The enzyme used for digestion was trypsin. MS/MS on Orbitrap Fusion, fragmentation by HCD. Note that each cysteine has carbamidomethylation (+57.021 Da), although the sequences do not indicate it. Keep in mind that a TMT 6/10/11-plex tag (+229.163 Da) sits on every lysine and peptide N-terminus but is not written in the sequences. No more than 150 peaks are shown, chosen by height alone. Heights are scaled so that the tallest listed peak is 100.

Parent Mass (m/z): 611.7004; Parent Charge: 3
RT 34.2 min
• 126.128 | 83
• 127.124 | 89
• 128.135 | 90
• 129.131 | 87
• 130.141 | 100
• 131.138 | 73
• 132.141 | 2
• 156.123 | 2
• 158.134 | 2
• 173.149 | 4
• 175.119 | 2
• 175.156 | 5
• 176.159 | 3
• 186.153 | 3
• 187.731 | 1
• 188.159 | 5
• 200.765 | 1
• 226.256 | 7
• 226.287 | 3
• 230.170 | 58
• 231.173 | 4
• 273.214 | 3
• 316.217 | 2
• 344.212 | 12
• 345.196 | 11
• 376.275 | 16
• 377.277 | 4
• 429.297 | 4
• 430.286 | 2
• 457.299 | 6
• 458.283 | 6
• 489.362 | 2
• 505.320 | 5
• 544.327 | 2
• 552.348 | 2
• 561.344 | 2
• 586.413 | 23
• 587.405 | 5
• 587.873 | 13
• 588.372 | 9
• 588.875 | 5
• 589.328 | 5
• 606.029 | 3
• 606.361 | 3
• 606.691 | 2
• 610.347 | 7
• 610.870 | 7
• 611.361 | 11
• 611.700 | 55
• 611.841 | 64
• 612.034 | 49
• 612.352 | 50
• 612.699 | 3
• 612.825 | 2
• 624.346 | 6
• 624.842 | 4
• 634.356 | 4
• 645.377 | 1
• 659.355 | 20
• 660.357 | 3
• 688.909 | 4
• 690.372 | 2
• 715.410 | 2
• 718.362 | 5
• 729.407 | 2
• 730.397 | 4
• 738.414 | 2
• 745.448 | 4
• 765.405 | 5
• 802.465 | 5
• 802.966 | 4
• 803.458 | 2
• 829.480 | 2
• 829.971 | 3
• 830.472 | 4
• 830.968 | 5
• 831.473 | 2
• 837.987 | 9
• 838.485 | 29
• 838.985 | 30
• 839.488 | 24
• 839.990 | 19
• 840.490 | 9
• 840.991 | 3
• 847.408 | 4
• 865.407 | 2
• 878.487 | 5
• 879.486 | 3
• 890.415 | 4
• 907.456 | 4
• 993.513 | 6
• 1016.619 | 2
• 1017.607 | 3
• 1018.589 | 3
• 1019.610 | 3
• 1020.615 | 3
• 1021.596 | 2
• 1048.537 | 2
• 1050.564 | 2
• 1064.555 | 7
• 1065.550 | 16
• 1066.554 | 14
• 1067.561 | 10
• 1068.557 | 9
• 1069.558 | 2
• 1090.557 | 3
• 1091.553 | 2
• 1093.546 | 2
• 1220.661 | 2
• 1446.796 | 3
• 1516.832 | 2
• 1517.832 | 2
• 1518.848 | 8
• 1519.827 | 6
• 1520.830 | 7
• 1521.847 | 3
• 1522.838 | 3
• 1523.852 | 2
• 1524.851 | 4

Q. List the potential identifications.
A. NLSDACKPLK
Estimated confidence: very strong, 99%

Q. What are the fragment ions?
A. 126.13 reporter ion, 127.12 reporter ion, 128.14 reporter ion, 129.13 reporter ion, 130.14 reporter ion, 131.14 reporter ion, 132.14 reporter ion isotope, 230.17 whole tag, 231.17 whole tag isotope, 316.22 a1, 344.21 b1, 376.28 y1, 377.28 y1 isotope, 429.30 a2, 457.30 b2, 489.36 y2, 544.33 b3, 552.35 y5²⁺, 586.41 y3, 587.87 y6²⁺, 588.37 y6²⁺ isotope, 588.88 y6²⁺ 2nd isotope, 606.03 precursor-NH3³⁺, 606.36 precursor-NH3³⁺ isotope, 606.69 precursor-NH3³⁺ 2nd isotope, 611.70 precursor³⁺, 612.03 precursor³⁺ isotope, 624.35 b7²⁺, 624.84 b7²⁺ isotope, 645.38 y7²⁺, 659.36 b4, 660.36 b4 isotope, 688.91 y8²⁺, 729.41 b9²⁺, 730.40 b5, 745.45 y9²⁺, 890.42 b6

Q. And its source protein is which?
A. Histone-lysine N-methyltransferase NSD2 (NSD2, O96028), residues 589 to 598.